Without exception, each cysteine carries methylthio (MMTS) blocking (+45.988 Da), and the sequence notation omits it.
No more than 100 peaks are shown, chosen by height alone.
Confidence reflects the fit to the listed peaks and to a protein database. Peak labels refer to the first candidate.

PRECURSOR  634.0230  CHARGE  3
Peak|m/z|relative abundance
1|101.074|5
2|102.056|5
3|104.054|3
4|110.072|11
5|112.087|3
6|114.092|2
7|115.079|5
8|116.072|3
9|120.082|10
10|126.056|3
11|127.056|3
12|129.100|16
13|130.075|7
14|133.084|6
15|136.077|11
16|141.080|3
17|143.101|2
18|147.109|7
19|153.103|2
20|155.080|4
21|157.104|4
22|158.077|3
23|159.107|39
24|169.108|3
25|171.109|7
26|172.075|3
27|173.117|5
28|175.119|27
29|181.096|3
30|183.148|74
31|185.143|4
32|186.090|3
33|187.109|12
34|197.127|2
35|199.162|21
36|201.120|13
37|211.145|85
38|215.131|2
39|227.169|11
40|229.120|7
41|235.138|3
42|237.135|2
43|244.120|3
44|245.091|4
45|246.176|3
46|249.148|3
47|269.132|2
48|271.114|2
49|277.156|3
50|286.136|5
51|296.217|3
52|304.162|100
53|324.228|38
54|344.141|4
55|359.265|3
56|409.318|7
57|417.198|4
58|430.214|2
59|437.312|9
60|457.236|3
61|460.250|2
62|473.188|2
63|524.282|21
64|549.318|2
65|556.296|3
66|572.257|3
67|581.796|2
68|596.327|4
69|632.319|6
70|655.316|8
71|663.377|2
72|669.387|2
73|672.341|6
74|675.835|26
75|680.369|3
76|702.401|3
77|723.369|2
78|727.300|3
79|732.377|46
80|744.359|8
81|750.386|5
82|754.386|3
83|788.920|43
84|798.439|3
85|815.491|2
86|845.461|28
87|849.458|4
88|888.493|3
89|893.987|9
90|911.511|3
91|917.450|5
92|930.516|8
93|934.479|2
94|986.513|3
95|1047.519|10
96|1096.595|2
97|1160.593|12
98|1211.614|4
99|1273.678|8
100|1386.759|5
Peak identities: y1 = 175.119 | y2 = 304.162 | y5 = 672.341 | y7 = 934.479 | y8++ = 524.282 | y9++ = 581.796 | y10++ = 632.319 | y11++ = 675.835 | y12++ = 732.377 | y13++ = 788.920 | y14++ = 845.461 | y15++ = 893.987 | y15+++ = 596.327 | b2 = 211.145 | b3 = 324.228 | b4 = 437.312 | y5-NH3 = 655.316 | y6-NH3 = 754.386 | y7-NH3 = 917.450 | y12-H2O++ = 723.369 | a2 = 183.148 | a4 = 409.318 | internal VP = 197.127 | internal DI = 229.120 | internal IY = 277.156 | internal LSTD = 417.198 | imm. E = 102.056 | imm. R-NH3 = 112.087 | imm. Y = 136.077
Leading candidate: IPLILSTDIYVPRDER - very high
Modified residues: none
Chemical formula: C86H142N22O26
Monoisotopic mass: 1899.0466 Da
Precursor error: +0.3 ppm
Bond coverage: 12 of 15

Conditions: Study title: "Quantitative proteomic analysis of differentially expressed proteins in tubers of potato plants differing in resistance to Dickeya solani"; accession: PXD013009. Derived from Solanum tuberosum. Experimental condition: material: tuber tissue. Proteins were subjected to digestion with trypsin. Source instrument: Q Exactive.